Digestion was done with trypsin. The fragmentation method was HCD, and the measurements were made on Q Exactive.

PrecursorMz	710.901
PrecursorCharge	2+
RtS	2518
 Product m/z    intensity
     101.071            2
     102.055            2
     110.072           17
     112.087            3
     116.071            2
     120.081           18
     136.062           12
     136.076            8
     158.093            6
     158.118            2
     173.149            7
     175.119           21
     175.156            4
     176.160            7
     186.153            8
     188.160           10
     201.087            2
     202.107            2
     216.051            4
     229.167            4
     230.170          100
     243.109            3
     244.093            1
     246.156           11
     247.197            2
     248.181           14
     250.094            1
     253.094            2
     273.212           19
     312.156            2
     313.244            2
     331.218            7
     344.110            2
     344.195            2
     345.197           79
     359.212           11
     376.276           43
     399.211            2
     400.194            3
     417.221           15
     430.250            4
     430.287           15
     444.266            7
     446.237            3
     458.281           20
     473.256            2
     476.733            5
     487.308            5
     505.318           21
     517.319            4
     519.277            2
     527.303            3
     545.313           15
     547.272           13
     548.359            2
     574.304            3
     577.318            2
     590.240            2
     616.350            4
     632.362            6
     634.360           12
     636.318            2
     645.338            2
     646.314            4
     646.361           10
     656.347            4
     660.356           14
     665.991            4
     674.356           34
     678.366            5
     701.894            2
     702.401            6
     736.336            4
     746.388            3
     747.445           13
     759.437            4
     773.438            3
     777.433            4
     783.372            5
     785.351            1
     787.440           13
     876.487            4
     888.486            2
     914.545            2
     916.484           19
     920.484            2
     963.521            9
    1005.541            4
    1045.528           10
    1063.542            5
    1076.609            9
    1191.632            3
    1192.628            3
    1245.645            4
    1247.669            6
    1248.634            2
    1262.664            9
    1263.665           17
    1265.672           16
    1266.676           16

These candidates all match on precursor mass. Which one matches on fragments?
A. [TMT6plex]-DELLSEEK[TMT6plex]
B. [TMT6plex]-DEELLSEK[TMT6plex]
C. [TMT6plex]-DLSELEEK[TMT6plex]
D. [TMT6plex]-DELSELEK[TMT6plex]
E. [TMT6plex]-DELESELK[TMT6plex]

The peptide is [TMT6plex]-DLSELEEK[TMT6plex] (C). The b and y ions that match come to 8 for A, 6 for B, 14 for C, 8 for D and 4 for E.

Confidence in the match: confident
Matched peaks: immonium E = 102.055, cleaved tag = 230.170, b(1) = 345.197, y(1) = 376.276, a(2) = 430.287, b(2) = 458.281, y(6)-H2O^2 = 473.256, y(2)-H2O = 487.308, y(2) = 505.318, a(3) = 517.319, b(3)-H2O = 527.303, b(3) = 545.313, y(3)-H2O = 616.350, y(3) = 634.360, a(4) = 646.361, b(4)-H2O = 656.347, b(4) = 674.356, parent-H2O^2 = 701.894, y(4) = 747.445, b(5) = 787.440, y(5) = 876.487, a(6) = 888.486, b(6) = 916.484, y(6) = 963.521, b(7) = 1045.528, y(7) = 1076.609
Further peaks fit a co-eluting peptide: [TMT6plex]-EAFTVIDQNR (2+, m/z 711.38): y(1) = 175.119, y(3) = 417.221, b(2) = 430.250, b(3) = 577.318, b(4) = 678.366, b(5) = 777.433, b(7) = 1005.541